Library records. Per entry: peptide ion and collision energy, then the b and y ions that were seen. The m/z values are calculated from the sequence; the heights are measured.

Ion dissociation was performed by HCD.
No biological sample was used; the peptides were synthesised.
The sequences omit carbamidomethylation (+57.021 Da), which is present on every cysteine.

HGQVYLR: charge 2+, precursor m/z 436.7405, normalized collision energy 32
picco 175.119: 22 y1, picco 195.088: 32 b2, picco 288.203: 3 y2, picco 293.143: 1 b5++, picco 323.146: 6 b3, picco 422.215: 7 b4, picco 451.266: 9 y3, picco 550.335: 13 y4, picco 585.278: 5 b5, picco 678.393: 24 y5
picco 698.362: 3 b6, picco 735.415: 100 y6

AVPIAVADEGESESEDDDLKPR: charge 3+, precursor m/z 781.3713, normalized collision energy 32
picco 171.113: 31 b2, picco 175.119: 8 y1, picco 257.179: 6 y4++, picco 268.166: 9 b3, picco 272.172: 87 y2, picco 314.692: 3 y5++, picco 372.206: 5 y6++, picco 381.250: 36 b4, picco 400.267: 29 y3, picco 429.719: 4 y7++
picco 452.287: 22 b5, picco 513.351: 38 y4, picco 537.757: 14 y9++, picco 551.355: 3 b6, picco 602.278: 6 y10++, picco 628.378: 22 y5, picco 645.794: 17 y11++, picco 710.315: 4 y12++, picco 738.826: 26 y13++, picco 743.405: 24 y6
picco 803.347: 26 y14++, picco 858.432: 31 y7, picco 860.861: 30 y15++, picco 896.379: 75 y16++, picco 945.914: 45 y17++, picco 981.432: 100 y18++, picco 987.474: 22 y8, picco 1037.974: 15 y19++, picco 1074.506: 51 y9, picco 1086.501: 23 y20++
picco 1203.549: 17 y10, picco 1290.581: 43 y11, picco 1419.623: 8 y12, picco 1476.645: 17 y13, picco 1720.714: 7 y15, picco 1791.751: 7 y16

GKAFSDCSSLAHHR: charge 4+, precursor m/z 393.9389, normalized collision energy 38
picco 175.119: 95 y1, picco 186.124: 35 b2, picco 225.122: 34 y3++, picco 257.161: 13 b3, picco 260.641: 33 y4++, picco 312.178: 55 y2, picco 317.183: 19 y5++, picco 360.699: 22 y6++, picco 404.215: 29 y7++, picco 449.237: 63 y3
picco 520.274: 100 y4, picco 606.288: 12 b6, picco 633.358: 29 y5, picco 720.390: 19 y6, picco 807.422: 11 y7

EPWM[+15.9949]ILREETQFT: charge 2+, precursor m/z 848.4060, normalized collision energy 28
picco 120.066: 26 y1, picco 227.103: 9 b2, picco 267.134: 100 y2, picco 413.182: 6 b3, picco 560.217: 7 b4, picco 642.319: 37 y10++, picco 651.313: 15 b10++, picco 715.343: 7 b11++, picco 786.385: 6 b6, picco 910.427: 35 y7
picco 942.487: 5 b7, picco 1023.511: 40 y8, picco 1071.529: 5 b8, picco 1136.595: 41 y9, picco 1200.572: 19 b9, picco 1283.630: 71 y10, picco 1301.620: 21 b10, picco 1429.678: 23 b11, picco 1469.709: 14 y11

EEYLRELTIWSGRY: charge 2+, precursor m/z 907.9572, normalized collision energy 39
picco 182.081: 41 y1, picco 259.092: 100 b2, picco 422.156: 39 b3, picco 482.236: 25 y4, picco 668.315: 42 y5, picco 697.383: 25 y11++, picco 778.915: 32 y12++, picco 781.399: 17 y6, picco 817.420: 46 b13++, picco 820.384: 16 b6
picco 882.447: 45 y7, picco 995.531: 33 y8, picco 1034.515: 28 b8, picco 1124.573: 51 y9, picco 1147.599: 32 b9

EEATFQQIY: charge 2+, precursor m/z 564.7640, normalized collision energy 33
picco 182.081: 100 y1, picco 259.092: 5 b2, picco 295.165: 25 y2, picco 330.130: 4 b3, picco 431.177: 6 b4, picco 578.246: 6 b5, picco 706.304: 8 b6, picco 834.363: 11 b7, picco 947.447: 9 b8

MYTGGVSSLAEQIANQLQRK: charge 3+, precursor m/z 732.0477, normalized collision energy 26
picco 147.113: 1 y1, picco 295.111: 25 b2, picco 303.214: 1 y2, picco 393.733: 1 y6++, picco 396.159: 9 b3, picco 429.251: 1 y7++, picco 431.272: 1 y3, picco 453.180: 1 b4, picco 485.793: 1 y8++, picco 510.202: 1 b5
picco 544.357: 1 y4, picco 549.823: 1 y9++, picco 609.270: 2 b6, picco 614.344: 1 y10++, picco 649.862: 2 y11++, picco 672.415: 1 y5, picco 706.404: 2 y12++, picco 749.920: 5 y13++, picco 786.458: 2 y6, picco 793.436: 25 y14++
picco 842.971: 7 y15++, picco 857.495: 3 y7, picco 871.481: 15 y16++, picco 899.992: 41 y17++, picco 950.516: 100 y18++, picco 970.579: 1 y8, picco 1032.048: 12 y19++, picco 1098.638: 1 y9, picco 1227.680: 1 y10, picco 1298.718: 1 y11
picco 1585.866: 1 y14

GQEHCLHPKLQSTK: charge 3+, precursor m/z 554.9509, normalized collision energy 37
picco 147.113: 48 y1, picco 186.087: 66 b2, picco 248.160: 24 y2, picco 335.193: 33 y3, picco 352.719: 7 y6++, picco 401.245: 63 y7++, picco 431.685: 5 b7++, picco 452.189: 17 b4, picco 463.251: 16 y4, picco 469.775: 10 y8++
picco 576.335: 63 y5, picco 606.332: 22 y10++, picco 612.219: 20 b5, picco 664.830: 6 b11++, picco 674.861: 29 y11++, picco 704.430: 38 y6, picco 725.304: 34 b6, picco 739.383: 13 y12++, picco 801.483: 100 y7, picco 862.362: 35 b7
picco 938.542: 9 y8, picco 1051.626: 7 y9, picco 1211.656: 8 y10

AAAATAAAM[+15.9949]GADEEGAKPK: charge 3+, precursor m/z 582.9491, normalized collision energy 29
picco 143.081: 65 b2, picco 147.113: 16 y1, picco 214.119: 47 b3, picco 244.166: 25 y2, picco 285.156: 16 b4, picco 386.203: 16 b5, picco 457.241: 19 b6, picco 574.766: 48 y11++, picco 610.285: 52 y12++, picco 645.803: 77 y13++
picco 681.322: 100 y14++, picco 731.846: 92 y15++, picco 767.364: 76 y16++, picco 802.883: 94 y17++, picco 803.372: 76 b10, picco 838.401: 17 y18++, picco 1001.490: 25 y10

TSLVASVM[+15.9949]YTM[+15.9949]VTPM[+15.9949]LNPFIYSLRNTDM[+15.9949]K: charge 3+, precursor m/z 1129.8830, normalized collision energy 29
picco 189.087: 16 b2, picco 294.148: 55 y2, picco 302.171: 57 b3, picco 401.239: 35 b4, picco 472.277: 19 b5, picco 559.309: 11 b6, picco 572.277: 19 y9++, picco 658.377: 10 b7, picco 750.879: 48 y12++, picco 780.367: 18 y6
picco 807.901: 10 y13++, picco 864.443: 13 y14++, picco 986.487: 100 y16++, picco 1037.011: 51 y17++, picco 1143.546: 39 y9, picco 1160.063: 24 y19++, picco 1210.587: 40 y20++, picco 1292.118: 27 y21++, picco 1365.636: 25 y22++, picco 1415.170: 13 y23++
picco 1458.686: 26 y24++, picco 1494.205: 25 y25++, picco 1500.752: 35 y12

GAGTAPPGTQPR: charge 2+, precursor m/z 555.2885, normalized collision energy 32
picco 129.066: 2 b2, picco 175.119: 1 y1, picco 186.087: 3 b3, picco 272.172: 2 y2, picco 287.135: 5 b4, picco 328.180: 8 y6++, picco 358.172: 7 b5, picco 376.706: 67 y7++, picco 400.230: 1 y3, picco 412.225: 2 y8++
picco 455.225: 1 b6, picco 501.278: 1 y4, picco 558.299: 3 y5, picco 655.352: 22 y6, picco 752.405: 100 y7, picco 823.442: 15 y8, picco 924.490: 1 y9, picco 981.511: 2 y10